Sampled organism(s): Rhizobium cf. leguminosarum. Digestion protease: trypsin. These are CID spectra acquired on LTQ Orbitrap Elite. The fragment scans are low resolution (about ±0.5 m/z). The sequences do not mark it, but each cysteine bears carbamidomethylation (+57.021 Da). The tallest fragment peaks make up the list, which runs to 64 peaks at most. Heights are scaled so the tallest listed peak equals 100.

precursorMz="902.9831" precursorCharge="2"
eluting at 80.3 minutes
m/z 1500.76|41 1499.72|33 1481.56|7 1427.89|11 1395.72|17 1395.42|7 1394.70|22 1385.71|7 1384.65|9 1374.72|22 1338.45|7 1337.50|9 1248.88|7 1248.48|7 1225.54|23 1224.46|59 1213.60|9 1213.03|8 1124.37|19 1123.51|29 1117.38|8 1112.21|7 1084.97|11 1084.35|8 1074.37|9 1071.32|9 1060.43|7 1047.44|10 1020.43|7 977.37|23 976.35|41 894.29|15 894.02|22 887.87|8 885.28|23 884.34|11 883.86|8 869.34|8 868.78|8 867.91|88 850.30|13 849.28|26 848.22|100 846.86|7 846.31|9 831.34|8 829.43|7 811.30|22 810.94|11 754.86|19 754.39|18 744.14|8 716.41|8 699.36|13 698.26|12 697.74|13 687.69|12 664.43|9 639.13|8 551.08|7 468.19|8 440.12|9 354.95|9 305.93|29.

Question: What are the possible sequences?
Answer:
* IAILGLTFKPNTDDMR (confidence 99%)

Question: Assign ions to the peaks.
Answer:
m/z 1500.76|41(unknown) 1499.72|33(b14) 1481.56|7(unknown) 1427.89|11(unknown) 1395.72|17(unknown) 1395.42|7(unknown) 1394.70|22(y12) 1385.71|7(b13 isotope) 1384.65|9(b13) 1374.72|22(unknown) 1338.45|7(y11 isotope) 1337.50|9(y11) 1248.88|7(unknown) 1248.48|7(unknown) 1225.54|23(y10 isotope) 1224.46|59(y10) 1213.60|9(unknown) 1213.03|8(unknown) 1124.37|19(y9 isotope) 1123.51|29(y9) 1117.38|8(unknown) 1112.21|7(unknown) 1084.97|11(unknown) 1084.35|8(unknown) 1074.37|9(unknown) 1071.32|9(unknown) 1060.43|7(unknown) 1047.44|10(unknown) 1020.43|7(unknown) 977.37|23(y8 isotope) 976.35|41(y8) 894.29|15(unknown) 894.02|22(precursor-H2O 2+) 887.87|8(unknown) 885.28|23(unknown) 884.34|11(unknown) 883.86|8(unknown) 869.34|8(unknown) 868.78|8(unknown) 867.91|88(unknown) 850.30|13(unknown) 849.28|26(y7 isotope) 848.22|100(y7) 846.86|7(unknown) 846.31|9(y15 2+) 831.34|8(y7-NH3) 829.43|7(b8) 811.30|22(unknown) 810.94|11(y14 2+) 754.86|19(unknown) 754.39|18(y13 2+) 744.14|8(unknown) 716.41|8(unknown) 699.36|13(unknown) 698.26|12(unknown) 697.74|13(y12 2+) 687.69|12(unknown) 664.43|9(b7-H2O) 639.13|8(unknown) 551.08|7(unknown) 468.19|8(b5) 440.12|9(unknown) 354.95|9(unknown) 305.93|29(y2).

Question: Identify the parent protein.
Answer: UDP-glucose 6-dehydrogenase (exo5, Q6W4V7, Rhizobium leguminosarum), residues 316 to 331 (other genes whose proteins hold it: 18).